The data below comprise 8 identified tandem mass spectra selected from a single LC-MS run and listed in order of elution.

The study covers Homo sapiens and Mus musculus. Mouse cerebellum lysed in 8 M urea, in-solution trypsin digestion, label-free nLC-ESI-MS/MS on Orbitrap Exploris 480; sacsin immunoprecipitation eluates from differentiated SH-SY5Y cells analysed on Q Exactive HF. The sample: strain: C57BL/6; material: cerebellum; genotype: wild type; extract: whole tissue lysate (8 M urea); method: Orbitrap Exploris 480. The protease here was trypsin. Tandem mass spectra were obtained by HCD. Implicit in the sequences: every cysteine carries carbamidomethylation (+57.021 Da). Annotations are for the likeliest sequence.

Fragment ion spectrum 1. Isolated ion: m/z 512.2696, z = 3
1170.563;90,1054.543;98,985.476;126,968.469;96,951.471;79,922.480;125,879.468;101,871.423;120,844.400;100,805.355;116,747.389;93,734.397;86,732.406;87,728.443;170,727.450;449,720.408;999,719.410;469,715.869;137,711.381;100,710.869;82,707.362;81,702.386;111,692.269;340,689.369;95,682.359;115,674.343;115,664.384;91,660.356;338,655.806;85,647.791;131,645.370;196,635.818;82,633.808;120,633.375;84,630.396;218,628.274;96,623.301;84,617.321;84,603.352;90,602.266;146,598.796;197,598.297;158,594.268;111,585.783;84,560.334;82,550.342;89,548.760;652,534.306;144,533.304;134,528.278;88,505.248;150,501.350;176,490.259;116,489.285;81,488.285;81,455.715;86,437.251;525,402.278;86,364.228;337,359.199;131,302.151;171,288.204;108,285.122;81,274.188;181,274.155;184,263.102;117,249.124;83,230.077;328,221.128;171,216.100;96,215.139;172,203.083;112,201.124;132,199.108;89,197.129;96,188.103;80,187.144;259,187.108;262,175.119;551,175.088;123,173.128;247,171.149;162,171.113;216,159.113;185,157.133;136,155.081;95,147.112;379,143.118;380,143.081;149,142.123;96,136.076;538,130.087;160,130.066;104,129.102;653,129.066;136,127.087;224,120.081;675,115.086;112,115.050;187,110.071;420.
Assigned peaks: imm. Y 136.076, y1 175.119, a2 188.103, b2 216.100, y2 274.188, y3 437.251, y4-17 533.304, y4 550.342, y11^2 660.356, y5 664.384, b6-17 682.359, y12^2 710.869, b8 871.423, y8 951.471, b9 985.476
Peptide: NTLRVDGDNIYVR
Confidence in the match: 0.99
Other possibilities: none
Likely interfering peptide: KM[Oxidation]WDDLPEVVRK (3+), giving y1 147.112, y4 501.350, y5 630.396, b5 692.269, y6 727.450, b6 805.355

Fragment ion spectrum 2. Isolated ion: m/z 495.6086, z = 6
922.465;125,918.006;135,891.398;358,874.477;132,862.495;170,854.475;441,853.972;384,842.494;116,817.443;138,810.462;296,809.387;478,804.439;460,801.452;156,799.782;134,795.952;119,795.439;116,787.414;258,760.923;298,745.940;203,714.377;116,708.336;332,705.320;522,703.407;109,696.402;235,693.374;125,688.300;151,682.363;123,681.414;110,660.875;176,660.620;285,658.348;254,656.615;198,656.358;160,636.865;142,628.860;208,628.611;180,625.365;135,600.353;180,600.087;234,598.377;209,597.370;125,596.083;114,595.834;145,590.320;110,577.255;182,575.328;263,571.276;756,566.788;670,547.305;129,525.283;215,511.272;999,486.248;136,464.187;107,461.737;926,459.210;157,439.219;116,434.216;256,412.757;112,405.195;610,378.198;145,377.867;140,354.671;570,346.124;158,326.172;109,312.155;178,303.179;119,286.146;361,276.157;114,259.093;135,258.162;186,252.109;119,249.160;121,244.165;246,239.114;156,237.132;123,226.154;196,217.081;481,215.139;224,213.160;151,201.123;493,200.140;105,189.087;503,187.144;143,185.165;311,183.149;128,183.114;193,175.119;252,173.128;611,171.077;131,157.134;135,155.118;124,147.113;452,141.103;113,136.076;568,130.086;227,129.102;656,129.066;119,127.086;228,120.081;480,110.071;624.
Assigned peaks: imm. H 110.071, a2 173.128, y1 175.119, b2-18 183.114, b2 201.123, y4^2 286.146, y2 303.179, b3-18 312.155, int. PID 326.172, int. SEE 346.124, y5^2 354.671, y6^2 405.195, y3 434.216, b4 459.210, y7^2 461.737, y8^2 511.272, y13^3 525.283, y9-17^2 566.788, y4 571.276, y5 708.336, y13^2 787.414, y21^3 799.782, y6 809.387, y7 922.465
Peptide: LSEELSGGRLKPKPIDVQVITHHMQR
Confidence in the match: 0.90
Other possibilities: none

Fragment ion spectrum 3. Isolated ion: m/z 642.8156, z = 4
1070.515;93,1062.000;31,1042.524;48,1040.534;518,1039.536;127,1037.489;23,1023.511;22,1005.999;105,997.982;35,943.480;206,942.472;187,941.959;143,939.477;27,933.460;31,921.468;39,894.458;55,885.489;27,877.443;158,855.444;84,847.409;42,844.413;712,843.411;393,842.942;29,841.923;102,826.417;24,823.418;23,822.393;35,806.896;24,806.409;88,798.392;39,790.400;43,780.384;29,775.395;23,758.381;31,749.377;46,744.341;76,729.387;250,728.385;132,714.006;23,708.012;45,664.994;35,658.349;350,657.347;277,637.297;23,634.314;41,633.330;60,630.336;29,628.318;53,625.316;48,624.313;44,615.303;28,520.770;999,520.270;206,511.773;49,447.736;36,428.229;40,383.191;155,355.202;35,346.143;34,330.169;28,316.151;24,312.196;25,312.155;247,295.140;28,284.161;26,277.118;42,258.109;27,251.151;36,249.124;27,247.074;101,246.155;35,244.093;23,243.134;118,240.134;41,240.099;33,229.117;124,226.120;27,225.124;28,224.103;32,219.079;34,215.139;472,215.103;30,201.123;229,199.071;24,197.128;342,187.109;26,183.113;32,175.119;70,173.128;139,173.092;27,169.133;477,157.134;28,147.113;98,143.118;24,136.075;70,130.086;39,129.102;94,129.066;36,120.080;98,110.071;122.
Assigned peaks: imm. H 110.071, y1 175.119, a2 201.123, b2 229.117, y2 246.155, b3 316.151, y5 615.303, y16^3 628.318, y18^3 714.006, y6 744.341, y12^2 749.377, y13^2 806.409, b14^2 806.896, y14^2 841.923, y7 843.411, y15^2 877.443, y16-17^2 933.460, y8-17 939.477, y16^2 941.959, y17^2 1005.999, y18-17^2 1062.000, y18^2 1070.515
Peptide: VESLEQEAANERQQLVETHMAR
Confidence in the match: 0.99
Other possibilities: none
Likely interfering peptide: EIPVDAPWQAR (2+), giving b2 243.134, b6 625.316, y5 657.347, y6 728.385, y9 1039.536

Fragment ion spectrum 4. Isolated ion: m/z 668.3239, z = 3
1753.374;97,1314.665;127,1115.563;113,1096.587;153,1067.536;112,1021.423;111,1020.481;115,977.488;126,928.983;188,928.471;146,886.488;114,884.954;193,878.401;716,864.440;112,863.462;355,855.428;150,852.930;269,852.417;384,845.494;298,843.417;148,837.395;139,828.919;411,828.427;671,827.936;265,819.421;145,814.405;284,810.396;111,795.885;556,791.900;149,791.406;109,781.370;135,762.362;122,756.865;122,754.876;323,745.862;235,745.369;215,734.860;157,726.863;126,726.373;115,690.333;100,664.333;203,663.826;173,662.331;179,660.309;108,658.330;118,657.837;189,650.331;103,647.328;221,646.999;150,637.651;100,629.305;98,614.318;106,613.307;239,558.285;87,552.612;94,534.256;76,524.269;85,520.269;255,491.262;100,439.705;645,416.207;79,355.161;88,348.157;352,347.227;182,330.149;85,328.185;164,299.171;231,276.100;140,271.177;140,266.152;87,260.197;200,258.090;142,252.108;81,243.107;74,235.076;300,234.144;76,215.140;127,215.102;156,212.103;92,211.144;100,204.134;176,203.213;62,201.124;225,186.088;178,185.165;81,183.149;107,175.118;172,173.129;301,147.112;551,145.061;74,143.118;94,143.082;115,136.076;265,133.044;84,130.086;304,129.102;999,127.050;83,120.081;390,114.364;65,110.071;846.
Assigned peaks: imm. H 110.071, imm. F 120.081, y1-18 129.102, y1-17 130.086, imm. C(cam) 133.044, y1 147.112, b2 235.076, int. GGH 252.108, int. SMG-18 258.090, y2 260.197, int. SMG 276.100, b3-18 330.149, b3 348.157, y4 491.262, y16^3 552.612, y12^2 614.318, y13^2 657.837, prec-18^3 662.331, y14^2 726.373, y15-18^2 745.862, y15^2 754.876, b15^2 756.865, y16-18^2 819.421, y16^2 828.427, y8 845.494, y17^2 884.954, y18^2 928.471, b10 1021.423, y11 1096.587, y13 1314.665
Peptide: M[Oxidation]SIFGHSMGGHGALICALK
Confidence in the match: 0.99
Other possibilities: none

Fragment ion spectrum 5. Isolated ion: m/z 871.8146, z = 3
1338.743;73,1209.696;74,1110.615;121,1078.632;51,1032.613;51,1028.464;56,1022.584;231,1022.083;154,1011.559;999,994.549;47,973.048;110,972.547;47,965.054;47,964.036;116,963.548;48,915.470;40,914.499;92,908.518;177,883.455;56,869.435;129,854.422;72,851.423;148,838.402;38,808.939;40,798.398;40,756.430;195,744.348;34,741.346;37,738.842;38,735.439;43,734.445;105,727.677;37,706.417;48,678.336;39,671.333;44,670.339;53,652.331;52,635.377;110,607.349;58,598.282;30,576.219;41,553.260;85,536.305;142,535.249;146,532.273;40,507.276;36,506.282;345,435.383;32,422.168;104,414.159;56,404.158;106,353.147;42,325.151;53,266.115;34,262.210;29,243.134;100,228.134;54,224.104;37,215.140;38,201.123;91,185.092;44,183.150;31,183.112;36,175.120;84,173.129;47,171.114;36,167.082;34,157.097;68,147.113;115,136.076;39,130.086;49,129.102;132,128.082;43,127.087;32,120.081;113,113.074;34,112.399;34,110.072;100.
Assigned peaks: y1-18 129.102, y1-17 130.086, y1 147.113, int. PS-28 157.097, int. PS-18 167.082, int. LG 171.114, int. SI-28 173.129, int. SI-18 183.112, int. PS 185.092, int. SI 201.123, int. LE-28 215.140, int. VQ 228.134, int. LE 243.134, b3-18 266.115, b4-18 353.147, y9^2 506.282, int. PPVLE 536.305, b6-18 553.260, int. PPVLEV 635.377, b7-18 652.331, b7 670.339, b8 798.398, b9-18 851.423, b9 869.435, y17^2 908.518, y8 914.499, y18-18^2 963.548, y18-17^2 964.036, y18^2 972.547, y9 1011.559, y19^2 1022.083, y19^2 isotope 1022.584, y20^2 1078.632, y10 1110.615, y11 1209.696, y12 1338.743
Peptide: EGPSSIVQAPPVLEVVPPLGRQESK
Confidence in the match: 0.90
Other possibilities: none

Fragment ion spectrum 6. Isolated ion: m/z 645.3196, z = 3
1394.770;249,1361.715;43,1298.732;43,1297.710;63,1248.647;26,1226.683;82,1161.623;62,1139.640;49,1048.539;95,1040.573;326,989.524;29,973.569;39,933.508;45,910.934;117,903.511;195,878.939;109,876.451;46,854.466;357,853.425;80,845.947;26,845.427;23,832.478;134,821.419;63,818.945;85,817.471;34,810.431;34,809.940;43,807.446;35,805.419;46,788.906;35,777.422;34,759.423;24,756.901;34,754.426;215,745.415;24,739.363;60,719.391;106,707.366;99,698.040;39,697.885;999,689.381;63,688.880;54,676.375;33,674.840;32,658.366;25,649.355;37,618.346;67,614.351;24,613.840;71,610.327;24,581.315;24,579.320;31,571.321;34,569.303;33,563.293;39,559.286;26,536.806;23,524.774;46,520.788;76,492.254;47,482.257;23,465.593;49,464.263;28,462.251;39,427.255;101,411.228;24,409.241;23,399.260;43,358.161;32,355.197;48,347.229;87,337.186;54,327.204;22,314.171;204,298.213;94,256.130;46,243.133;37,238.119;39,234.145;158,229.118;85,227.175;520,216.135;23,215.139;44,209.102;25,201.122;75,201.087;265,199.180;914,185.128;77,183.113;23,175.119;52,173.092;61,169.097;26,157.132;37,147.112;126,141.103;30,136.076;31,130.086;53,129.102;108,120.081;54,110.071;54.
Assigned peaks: y1 175.119, a2 201.122, b2 229.118, b3 358.161, y8^2 536.806, y9^2 610.327, y10^2 674.840, y11-64^2 707.366, y11^2 739.363, y12-64^2 756.901, y12^2 788.906, y13-64^2 821.419, y13^2 853.425, y14-64^2 878.939, y14^2 910.934
Peptide: IDEVEEM[Oxidation]LTNNRIWR
Confidence in the match: 0.90
Other possibilities: none

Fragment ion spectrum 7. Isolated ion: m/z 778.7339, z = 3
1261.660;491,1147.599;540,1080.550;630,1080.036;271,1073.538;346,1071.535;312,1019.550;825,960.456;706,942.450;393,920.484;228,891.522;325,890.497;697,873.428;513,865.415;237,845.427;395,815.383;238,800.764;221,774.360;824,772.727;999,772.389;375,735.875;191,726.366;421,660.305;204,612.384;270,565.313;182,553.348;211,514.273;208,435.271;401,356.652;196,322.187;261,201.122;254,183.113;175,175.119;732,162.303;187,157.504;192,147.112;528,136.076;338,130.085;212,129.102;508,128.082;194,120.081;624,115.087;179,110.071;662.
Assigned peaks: imm. F 120.081, y1 175.119, int. SL-18 183.113, int. SL 201.122, y2 322.187, y3 435.271, y9-18^2 565.313, b6 660.305, prec-18^3 772.727, b7 774.360, a8 845.427, b8 873.428, y7 890.497, b9-18 942.450, b9 960.456, y8 1019.550, b19-18^2 1071.535, b10 1073.538, b19^2 1080.550, y9 1147.599, y10 1261.660
Peptide: GRLDSMNVSLNQEDLNLLFR
Confidence in the match: 0.99
Other possibilities: none

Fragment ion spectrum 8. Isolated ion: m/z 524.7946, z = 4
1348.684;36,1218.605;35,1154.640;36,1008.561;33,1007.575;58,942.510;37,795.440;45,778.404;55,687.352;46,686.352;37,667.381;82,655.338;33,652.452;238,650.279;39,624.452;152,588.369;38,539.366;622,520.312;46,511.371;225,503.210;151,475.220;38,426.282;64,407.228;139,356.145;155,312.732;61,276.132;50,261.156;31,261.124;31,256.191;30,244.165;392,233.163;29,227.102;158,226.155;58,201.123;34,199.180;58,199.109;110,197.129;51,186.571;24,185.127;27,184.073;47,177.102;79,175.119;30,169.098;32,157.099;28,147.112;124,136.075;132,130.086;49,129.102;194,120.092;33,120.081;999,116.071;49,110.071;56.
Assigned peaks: b2-17^2 120.081, y1-18 129.102, y1-17 130.086, imm. Y 136.075, y1 147.112, int. PE-28 199.109, y2-18 226.155, int. PE 227.102, y2 244.165, int. YP 261.124, int. FQ 276.132, int. PEE 356.145, y3 407.228, b4 426.282, int. PEEF 503.210, a5 511.371, y4 520.312, b5 539.366, a6 624.452, int. PEEFF 650.279, b6 652.452, y5 667.381, y6-17 778.404, y6 795.440, y7 942.510, y9 1218.605
Peptide: VRLGLIPEEFFQFLYPK
Confidence in the match: 0.99
Other possibilities: none